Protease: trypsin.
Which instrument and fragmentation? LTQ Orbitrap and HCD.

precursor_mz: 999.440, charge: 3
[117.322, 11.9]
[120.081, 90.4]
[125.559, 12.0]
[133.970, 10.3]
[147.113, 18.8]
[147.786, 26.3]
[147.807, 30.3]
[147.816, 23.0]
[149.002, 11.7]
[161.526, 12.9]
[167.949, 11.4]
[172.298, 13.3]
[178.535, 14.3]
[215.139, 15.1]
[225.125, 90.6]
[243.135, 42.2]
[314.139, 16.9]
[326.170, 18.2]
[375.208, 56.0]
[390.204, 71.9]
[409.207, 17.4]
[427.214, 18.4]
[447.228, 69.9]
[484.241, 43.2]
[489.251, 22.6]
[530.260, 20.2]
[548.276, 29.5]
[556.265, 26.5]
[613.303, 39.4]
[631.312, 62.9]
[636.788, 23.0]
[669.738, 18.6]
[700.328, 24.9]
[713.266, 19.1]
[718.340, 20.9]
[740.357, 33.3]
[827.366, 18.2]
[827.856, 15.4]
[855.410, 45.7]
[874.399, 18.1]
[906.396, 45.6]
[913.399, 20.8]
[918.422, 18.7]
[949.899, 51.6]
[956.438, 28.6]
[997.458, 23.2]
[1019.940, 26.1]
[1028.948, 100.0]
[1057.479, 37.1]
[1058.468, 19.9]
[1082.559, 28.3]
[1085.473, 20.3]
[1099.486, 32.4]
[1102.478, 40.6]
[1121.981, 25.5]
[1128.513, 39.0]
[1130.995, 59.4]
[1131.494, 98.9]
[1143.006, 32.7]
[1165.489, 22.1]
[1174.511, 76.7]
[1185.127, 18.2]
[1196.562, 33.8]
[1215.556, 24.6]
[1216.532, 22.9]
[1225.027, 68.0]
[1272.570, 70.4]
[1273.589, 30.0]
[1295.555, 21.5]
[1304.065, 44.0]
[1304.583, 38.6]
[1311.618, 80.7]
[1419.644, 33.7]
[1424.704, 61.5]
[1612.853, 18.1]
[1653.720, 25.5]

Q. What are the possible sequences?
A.
1. [Acetyl]-SLFGTTSGFGTSGTSM[Oxidation]FGSATTDNHNPMK 99%

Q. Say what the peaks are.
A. 120.081 (imm. F), 147.113 (y1), 215.139 (a2), 225.125 (b2-H2O), 243.135 (b2), 375.208 (y3), 390.204 (b3), 447.228 (b4), 489.251 (y4), 530.260 (b5-H2O), 548.276 (b5), 631.312 (b6-H2O), 636.788 (y12++), 718.340 (b7-H2O), 740.357 (y6), 827.366 (y15++), 874.399 (y17-CH4SO++), 906.396 (y17++), 949.899 (y18++), 956.438 (y8), 997.458 (b10), 1019.940 (y20-H2O++), 1028.948 (y20++), 1057.479 (y9), 1102.478 (y21++), 1121.981 (y22-H2O++), 1128.513 (y10), 1130.995 (y22++), 1131.494 (y22++ iso1), 1165.489 (y23-H2O++), 1174.511 (y23++), 1215.556 (y11), 1216.532 (y24-NH3++), 1225.027 (y24++), 1272.570 (y12), 1295.555 (y26-NH3++), 1304.065 (y26++), 1419.644 (y13), 1653.720 (y15)

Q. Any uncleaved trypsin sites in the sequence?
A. No, none.

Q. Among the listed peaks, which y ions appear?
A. y1, y3, y4, y6, y8, y9, y10, y11, y12, y13, y15, y17, y18, y20, y21, y22, y23, y24 and y26.

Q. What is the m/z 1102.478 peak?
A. m/z 1102.478 is identified as y21++, representing the last 21 residues (FGTSGTSMFGSATTDNHNPMK), charge 2+.

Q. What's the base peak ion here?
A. m/z 1028.948 represents y20++, namely the last 20 residues (GTSGTSMFGSATTDNHNPMK), charge 2+.